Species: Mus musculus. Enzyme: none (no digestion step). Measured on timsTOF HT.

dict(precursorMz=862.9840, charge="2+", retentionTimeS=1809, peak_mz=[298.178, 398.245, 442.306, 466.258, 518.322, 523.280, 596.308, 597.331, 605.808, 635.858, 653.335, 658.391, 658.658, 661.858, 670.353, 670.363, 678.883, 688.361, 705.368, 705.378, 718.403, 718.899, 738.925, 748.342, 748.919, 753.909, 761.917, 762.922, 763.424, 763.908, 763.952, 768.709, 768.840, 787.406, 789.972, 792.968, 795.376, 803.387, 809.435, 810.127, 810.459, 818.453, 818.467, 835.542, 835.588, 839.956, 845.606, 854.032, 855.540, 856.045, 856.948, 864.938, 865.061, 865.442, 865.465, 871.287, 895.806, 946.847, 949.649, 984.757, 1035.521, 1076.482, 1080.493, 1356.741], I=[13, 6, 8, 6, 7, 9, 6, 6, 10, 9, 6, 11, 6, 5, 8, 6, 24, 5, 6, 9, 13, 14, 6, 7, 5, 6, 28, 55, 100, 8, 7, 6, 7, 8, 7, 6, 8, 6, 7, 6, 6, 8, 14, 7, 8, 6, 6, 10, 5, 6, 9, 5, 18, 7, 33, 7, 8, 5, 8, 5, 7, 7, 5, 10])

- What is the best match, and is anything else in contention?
  SLPAPASVQQQSKSLLA, probability 99%

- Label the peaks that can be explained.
  1356.741 y13; 678.883 y13 2+; 762.922 y15 2+; 298.178 b3; 466.258 b5; 661.858 b13 2+; 705.368 b14 2+; 761.917 b15 2+; 818.453 b16 2+; 670.363 y13-NH3 2+; 705.378 y14-H2O 2+; 753.909 y15-H2O 2+; 810.459 y16-H2O 2+; 653.335 b13-NH3 2+; 442.306 internal-KSLL; 763.424 y15 2+ 13C

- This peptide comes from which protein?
  E3 ubiquitin-protein ligase UBR4 (Ubr4, A2AN08), residues 2512 to 2528.

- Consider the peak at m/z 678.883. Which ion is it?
  Identity of m/z 678.883: y13 2+ - the last 13 residues (PASVQQQSKSLLA), charge 2+.

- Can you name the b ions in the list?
  b3, b5, b13, b14, b15 and b16.